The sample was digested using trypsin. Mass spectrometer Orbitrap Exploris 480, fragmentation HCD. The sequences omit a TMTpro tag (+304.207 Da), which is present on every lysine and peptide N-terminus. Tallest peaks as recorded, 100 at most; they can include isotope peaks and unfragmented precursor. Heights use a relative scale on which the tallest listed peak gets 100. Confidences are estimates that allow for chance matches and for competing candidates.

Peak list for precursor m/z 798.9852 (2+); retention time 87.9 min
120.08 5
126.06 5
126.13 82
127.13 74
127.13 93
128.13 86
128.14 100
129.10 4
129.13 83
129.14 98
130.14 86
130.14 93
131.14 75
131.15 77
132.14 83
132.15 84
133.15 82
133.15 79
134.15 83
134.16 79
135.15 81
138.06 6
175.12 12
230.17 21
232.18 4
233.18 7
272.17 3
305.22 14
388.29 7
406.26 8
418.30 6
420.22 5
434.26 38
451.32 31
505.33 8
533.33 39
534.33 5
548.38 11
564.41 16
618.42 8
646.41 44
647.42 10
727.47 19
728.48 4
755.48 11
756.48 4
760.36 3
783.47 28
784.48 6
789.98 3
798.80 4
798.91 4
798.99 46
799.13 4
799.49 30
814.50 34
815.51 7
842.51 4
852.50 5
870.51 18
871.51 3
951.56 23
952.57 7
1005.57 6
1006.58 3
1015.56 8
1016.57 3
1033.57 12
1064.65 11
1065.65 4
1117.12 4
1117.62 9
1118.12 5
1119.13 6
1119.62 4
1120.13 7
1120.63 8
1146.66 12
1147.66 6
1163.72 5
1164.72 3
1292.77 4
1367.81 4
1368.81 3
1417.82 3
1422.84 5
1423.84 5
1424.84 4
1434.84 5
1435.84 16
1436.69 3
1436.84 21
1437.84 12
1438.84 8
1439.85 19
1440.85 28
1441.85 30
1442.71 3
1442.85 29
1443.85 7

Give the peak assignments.
- 128.14: tag reporter
- 129.14: tag reporter
- 130.14: tag reporter
- 127.13: tag reporter
- 128.13: tag reporter
- 130.14: tag reporter
- 132.15: tag reporter
- 132.14: tag reporter
- 134.15: tag reporter
- 129.13: tag reporter
- 126.13: tag reporter
- 133.15: tag reporter
- 135.15: tag reporter
- 134.16: tag reporter
- 133.15: tag reporter
- 131.15: tag reporter
- 131.14: tag reporter
- 127.13: tag reporter
- 798.99: parent++
- 646.41: b3+
- 533.33: b2+
- 434.26: b1+
- 814.50: y4+
- 451.32: y1+
- 799.49: parent++ isotope
- 783.47: b4+
- 951.56: y5+
- 727.47: y3+
- 870.51: b5+
- 564.41: y2+
- 305.22: intact tag
- 1146.66: b7+
- 1033.57: b6+
- 755.48: a4+
- 1064.65: y6+
- 647.42: b3+ isotope
- 618.42: a3+
- 505.33: a2+
- 1015.56: b6-H2O+
- 406.26: a1+
- 952.57: y5+ isotope
- 815.51: y4+ isotope
- 784.48: b4+ isotope
- 1147.66: b7+ isotope
- 1005.57: a6+
- 852.50: b5-H2O+
- 1163.72: y7+
- 534.33: b2+ isotope
- 1065.65: y6+ isotope
- 842.51: a5+
- 756.48: a4+ isotope
- 728.48: y3+ isotope
- 871.51: b5+ isotope
- 789.98: parent-H2O++
- 1006.58: a6+ isotope
- 1016.57: b6-H2O+ isotope
- 1164.72: y7+ isotope

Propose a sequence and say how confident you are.
EVLHSYLK
Estimated confidence: fairly confident

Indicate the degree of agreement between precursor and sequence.
The m/z should be 798.9839 in theory, so the error is +1.6 ppm.

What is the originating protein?
Mitochondrial-processing peptidase subunit alpha (Pmpca, Q9DC61), residues 235 to 242.

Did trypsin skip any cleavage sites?
No missed sites.

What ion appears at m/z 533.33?
The peak at m/z 533.33 is assigned to b2+, which represents the first 2 residues (EV), charge 1+.